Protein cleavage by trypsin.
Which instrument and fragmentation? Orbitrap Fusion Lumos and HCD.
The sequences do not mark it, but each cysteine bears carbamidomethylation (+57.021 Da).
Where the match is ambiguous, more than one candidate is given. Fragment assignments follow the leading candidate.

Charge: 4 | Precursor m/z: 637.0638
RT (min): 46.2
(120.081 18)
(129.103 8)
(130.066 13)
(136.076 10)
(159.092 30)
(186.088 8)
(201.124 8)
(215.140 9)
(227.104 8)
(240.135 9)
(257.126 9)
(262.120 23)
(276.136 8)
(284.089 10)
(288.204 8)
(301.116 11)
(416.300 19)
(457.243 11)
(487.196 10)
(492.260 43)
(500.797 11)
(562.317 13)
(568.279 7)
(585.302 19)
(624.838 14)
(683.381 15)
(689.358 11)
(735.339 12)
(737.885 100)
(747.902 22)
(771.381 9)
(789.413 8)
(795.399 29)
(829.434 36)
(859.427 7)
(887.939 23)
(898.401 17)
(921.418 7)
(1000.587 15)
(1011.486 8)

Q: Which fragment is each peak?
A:
129.103  y1-H2O
159.092  imm. W
186.088  internal GQ
201.124  b2
227.104  internal PE
257.126  internal QQ
301.116  internal GQD
416.300  y3
457.243  b4
487.196  internal WGQD
492.260  y12^3
568.279  b5-NH3
585.302  b5
624.838  y10^2
689.358  y11^2
737.885  y12^2
771.381  b6
789.413  y6
795.399  y13^2
859.427  y14^2
887.939  y15^2

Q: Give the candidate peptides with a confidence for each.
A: LSQQQWGQDPEMTKVEEDLRK
Match probability: 99%
Runners-up: none found

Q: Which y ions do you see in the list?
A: y3, y6, y10, y11, y12, y13, y14 and y15.